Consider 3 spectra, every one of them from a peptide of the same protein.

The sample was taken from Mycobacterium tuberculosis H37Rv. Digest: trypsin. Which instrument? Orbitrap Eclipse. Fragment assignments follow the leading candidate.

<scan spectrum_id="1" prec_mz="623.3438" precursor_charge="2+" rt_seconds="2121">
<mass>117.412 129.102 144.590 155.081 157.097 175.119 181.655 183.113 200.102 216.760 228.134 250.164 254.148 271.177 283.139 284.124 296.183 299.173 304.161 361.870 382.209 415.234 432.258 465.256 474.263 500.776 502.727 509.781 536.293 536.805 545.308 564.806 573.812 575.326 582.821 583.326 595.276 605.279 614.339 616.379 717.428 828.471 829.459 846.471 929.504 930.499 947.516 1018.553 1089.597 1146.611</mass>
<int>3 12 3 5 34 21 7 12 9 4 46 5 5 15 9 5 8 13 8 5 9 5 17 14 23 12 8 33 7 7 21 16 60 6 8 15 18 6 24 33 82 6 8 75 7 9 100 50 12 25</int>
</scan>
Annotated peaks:
129.10,a2
157.10,b2
175.12,y1
200.10,int. GAA
228.13,b3
271.18,a4
299.17,b4
304.16,y2
382.21,b5-H2O
415.23,y3-NH3
432.26,y3
465.26,y8-H2O++
474.26,y8++
500.78,y9-H2O++
509.78,y9++
536.29,b11++
545.31,y10++
564.81,y11-H2O++
573.81,y11++
614.34,parent-H2O++
616.38,y5
717.43,y6
828.47,y7-H2O
846.47,y7
929.50,y8-H2O
930.50,y8-NH3
947.52,y8
1018.55,y9
1089.60,y10
1146.61,y11
Proposed sequence: VGAATETALKER (secure)

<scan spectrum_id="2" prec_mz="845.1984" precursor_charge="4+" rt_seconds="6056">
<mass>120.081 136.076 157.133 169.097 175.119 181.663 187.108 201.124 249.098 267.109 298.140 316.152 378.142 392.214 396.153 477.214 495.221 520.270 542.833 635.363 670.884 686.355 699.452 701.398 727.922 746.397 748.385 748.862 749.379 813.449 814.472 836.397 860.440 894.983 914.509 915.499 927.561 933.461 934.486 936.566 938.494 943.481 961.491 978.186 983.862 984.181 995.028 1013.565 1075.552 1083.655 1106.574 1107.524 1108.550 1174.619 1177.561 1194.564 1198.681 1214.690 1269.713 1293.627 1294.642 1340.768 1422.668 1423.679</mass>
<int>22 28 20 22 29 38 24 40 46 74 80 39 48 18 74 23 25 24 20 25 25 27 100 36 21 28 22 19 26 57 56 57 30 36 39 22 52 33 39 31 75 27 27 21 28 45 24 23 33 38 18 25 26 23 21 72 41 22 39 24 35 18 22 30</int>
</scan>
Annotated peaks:
136.08,imm Y
169.10,b2-H2O
175.12,y1
187.11,b2
201.12,int. LS
298.14,b3-H2O
316.15,b3
635.36,y12++
670.88,y13++
686.36,b14-H2O++
699.45,y6
813.45,y16++
814.47,y7
894.98,y17++
927.56,y8
938.49,y18++
983.86,y29+++
995.03,y19++
1075.55,b11
1083.66,y10
1174.62,b12
1198.68,y11
1269.71,y12
1340.77,y13
Proposed sequence: VSELPAGHGLNVNTLSYGDLAADGVIDPVKVTR (secure)

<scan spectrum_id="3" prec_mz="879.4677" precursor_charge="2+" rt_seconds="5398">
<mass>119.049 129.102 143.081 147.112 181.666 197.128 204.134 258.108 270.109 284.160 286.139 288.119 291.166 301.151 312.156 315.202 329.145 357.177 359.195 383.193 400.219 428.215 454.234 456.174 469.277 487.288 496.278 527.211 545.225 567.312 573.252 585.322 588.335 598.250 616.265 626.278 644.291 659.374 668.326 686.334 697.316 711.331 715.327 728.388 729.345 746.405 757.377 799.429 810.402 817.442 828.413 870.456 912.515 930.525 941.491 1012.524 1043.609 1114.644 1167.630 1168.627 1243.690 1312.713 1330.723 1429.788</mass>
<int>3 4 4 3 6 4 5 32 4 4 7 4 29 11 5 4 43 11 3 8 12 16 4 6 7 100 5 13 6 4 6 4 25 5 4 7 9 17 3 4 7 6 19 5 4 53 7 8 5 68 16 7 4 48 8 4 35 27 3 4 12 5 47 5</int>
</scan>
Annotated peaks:
129.10,y1-H2O
143.08,b2
147.11,y1
197.13,int. PV
204.13,y2
258.11,b3
270.11,int. SEA-H2O
284.16,int. PVS
286.14,int. DAV
288.12,int. SEA
291.17,y3
301.15,a4
329.15,b4
357.18,int. ADAV
400.22,y9-H2O++
428.22,b5
469.28,y5-H2O
487.29,y5
588.34,y6
626.28,b7-H2O
644.29,b7
659.37,y7
697.32,b8-H2O
715.33,b8
728.39,y8-H2O
746.41,y8
799.43,y9-H2O
810.40,b9-H2O
817.44,y9
828.41,b9
870.46,parent-H2O++
912.52,y10-H2O
930.53,y10
941.49,b10
1012.52,b11
1043.61,y11
1114.64,y12
1243.69,y13
1312.71,y14-H2O
1330.72,y14
1429.79,y15
Proposed sequence: AADAVSEALLASATPVSGK (secure)

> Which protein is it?
Chaperonin GroEL 1 (groEL1, P9WPE9).

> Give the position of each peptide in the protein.
AADAVSEALLASATPVSGK (122-140), VGAATETALKER (379-390), VSELPAGHGLNVNTLSYGDLAADGVIDPVKVTR (469-501).

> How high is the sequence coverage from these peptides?
The covered part amounts to 64 of 539 residues (12%).